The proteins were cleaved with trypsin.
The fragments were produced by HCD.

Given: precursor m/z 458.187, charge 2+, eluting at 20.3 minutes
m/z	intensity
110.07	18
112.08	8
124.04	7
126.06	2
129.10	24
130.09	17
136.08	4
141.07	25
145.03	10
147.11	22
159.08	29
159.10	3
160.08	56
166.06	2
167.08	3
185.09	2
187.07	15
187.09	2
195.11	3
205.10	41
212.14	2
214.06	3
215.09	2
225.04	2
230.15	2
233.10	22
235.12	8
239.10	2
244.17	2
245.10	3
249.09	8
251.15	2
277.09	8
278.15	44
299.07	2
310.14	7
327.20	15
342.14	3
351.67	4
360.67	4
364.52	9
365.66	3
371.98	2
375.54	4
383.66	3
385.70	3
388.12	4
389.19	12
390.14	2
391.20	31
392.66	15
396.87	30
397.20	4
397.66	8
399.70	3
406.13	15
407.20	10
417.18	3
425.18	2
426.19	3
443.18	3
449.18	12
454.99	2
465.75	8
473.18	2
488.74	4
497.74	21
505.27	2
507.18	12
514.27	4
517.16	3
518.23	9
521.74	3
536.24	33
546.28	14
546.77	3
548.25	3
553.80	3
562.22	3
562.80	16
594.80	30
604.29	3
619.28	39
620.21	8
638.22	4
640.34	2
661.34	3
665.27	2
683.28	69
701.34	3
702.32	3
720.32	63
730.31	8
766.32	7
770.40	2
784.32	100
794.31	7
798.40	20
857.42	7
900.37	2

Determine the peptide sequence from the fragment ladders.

The 2+ precursor ion, m/z 458.187, has neutral mass 914.359 Da.

From a start of water plus a proton (19.018), the y ions read from the C-terminal end:
y1 147.11: +128.09 = K
y2 278.15: +131.04 = M
y3 407.20: +129.05 = E
y4 536.24: +129.04 = E
y5 683.28: +147.04 = M(+15.99)
y6 784.32: +101.04 = T
Whole peptide (MH+) minus the last y ion: 131.05 = M

Start at 1.007 (a proton) and follow the b series from the N-terminus:
b2 233.10: +232.09 = a gap consistent with M + T
b? 638.22: +405.12 = an unread stretch
What remains between the final b ion and the whole peptide (MH+, less water)? 259.14 = a gap consistent with K + M

So the match is MTM[Oxidation]EEMK, and its mass works out to 914.355 Da.

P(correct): 99%
Fragment annotation: y1-H2O = 129.10; y1-NH3 = 130.09; y1 = 147.11; a2 = 205.10; b2-H2O = 215.09; b2 = 233.10; y2 = 278.15; y6-CH4SO 2+ = 360.67; y6-H2O 2+ = 383.66; internal-M[Oxidation]EE-H2O = 388.12; y3-H2O = 389.19; internal-EEM = 390.14; y6 2+ = 392.66; internal-M[Oxidation]EE = 406.13; y3 = 407.20; prec-CH4SO 2+ = 426.19; prec-H2O 2+ = 449.18; internal-TM[Oxidation]EE = 507.18; y4-H2O = 518.23; y4 = 536.24; y5-CH4SO = 619.28; b5-H2O = 620.21; b5 = 638.22; y5-H2O = 665.27; y5 = 683.28; y6-CH4SO = 720.32; y6-H2O = 766.32; y6 = 784.32